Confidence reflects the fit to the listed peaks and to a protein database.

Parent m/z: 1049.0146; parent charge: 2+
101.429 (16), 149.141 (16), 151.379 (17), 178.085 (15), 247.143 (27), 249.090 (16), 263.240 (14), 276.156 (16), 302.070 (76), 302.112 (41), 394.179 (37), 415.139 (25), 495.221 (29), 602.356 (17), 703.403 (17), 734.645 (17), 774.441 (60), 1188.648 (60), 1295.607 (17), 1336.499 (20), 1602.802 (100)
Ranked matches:
1) VFM(ox)TPSDDPFAVATNLVEK (strong)
Mods: oxidation on M3
Elemental formula: C94H145N21O31S
Monoisotopic mass: 2096.0136 Da
Error: +0.5 ppm
From protein: Metallophosphoesterase (BSQ49_03545, A0A3S6QSS3)
Location: 120-138
Species: Liquorilactobacillus hordei
Fragment matches: y15 = 1602.802, y11 = 1188.648, y7 = 774.441, b3 = 394.179, b4 = 495.221, b2 = 247.143, y5 = 602.356, y6 = 703.403, int(M(ox)T) = 249.090, y2 = 276.156

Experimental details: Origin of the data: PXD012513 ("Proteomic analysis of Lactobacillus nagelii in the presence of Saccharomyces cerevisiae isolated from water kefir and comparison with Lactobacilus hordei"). Sample conditions: organism: Liquorilactobacillus hordei; strain: TMW 1.1822; material: whole culture cells; treatment: none (single culture); time: 10 hour; medium: water kefir medium. Proteolysis was carried out with trypsin. Fragmentation was carried out by HCD, with Q Exactive HF as the instrument.